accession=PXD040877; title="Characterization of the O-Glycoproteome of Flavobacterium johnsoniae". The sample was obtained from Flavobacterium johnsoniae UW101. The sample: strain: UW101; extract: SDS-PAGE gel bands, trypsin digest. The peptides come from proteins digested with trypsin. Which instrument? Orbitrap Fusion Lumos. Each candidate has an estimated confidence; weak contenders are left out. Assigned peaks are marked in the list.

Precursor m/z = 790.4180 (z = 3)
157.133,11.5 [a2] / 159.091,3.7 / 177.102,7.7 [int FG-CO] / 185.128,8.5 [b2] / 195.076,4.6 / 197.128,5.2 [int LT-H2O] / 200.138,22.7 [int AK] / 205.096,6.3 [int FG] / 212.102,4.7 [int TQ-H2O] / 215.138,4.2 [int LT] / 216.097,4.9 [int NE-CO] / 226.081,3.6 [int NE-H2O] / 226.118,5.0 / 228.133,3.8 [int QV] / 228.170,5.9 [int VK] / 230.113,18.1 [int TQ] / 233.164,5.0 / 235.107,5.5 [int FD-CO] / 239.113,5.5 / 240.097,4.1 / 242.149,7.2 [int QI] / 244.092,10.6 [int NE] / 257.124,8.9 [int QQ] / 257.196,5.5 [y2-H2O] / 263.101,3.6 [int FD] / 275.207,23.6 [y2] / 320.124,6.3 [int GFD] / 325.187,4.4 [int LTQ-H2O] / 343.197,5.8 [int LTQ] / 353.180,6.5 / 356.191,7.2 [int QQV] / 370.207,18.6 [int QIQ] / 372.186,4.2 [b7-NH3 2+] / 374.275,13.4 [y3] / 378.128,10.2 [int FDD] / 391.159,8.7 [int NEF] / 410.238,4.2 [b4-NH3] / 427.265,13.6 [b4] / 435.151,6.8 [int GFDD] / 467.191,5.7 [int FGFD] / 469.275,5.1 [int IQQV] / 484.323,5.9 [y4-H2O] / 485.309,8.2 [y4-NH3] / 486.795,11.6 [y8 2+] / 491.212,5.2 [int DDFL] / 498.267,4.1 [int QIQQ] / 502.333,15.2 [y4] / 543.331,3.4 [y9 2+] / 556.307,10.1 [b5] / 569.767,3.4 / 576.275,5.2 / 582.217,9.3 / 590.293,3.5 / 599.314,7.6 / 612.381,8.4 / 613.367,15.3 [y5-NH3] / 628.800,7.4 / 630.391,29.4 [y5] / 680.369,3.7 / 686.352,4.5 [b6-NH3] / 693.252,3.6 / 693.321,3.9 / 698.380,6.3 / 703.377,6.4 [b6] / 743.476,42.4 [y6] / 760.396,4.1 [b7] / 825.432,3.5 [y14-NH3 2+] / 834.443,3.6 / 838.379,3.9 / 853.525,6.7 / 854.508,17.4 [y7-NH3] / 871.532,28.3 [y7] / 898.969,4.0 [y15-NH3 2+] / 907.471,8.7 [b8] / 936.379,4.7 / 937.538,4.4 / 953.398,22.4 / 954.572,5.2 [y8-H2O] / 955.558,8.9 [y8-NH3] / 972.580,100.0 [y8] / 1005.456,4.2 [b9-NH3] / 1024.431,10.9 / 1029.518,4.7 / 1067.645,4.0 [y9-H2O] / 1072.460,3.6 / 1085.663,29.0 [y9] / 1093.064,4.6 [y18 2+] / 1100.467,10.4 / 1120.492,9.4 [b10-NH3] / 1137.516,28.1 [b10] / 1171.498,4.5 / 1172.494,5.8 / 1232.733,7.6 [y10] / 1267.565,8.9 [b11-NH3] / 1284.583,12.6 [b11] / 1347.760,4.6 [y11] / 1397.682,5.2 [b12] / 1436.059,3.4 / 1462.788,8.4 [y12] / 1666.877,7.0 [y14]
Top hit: IAKNEFGFDDFLTQIQQVKK
Est. probability: 0.99
Modified residues: none | Monoisotopic mass: 2368.2427 Da | Precursor error: -4.4 ppm | Cleavages seen: 16 of 19 | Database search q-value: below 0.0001 | From protein: Signal recognition particle protein (ffh, A5FNE4) | Position in protein: 322-341 | Stretches of unproven order: I1-A2, K3-N4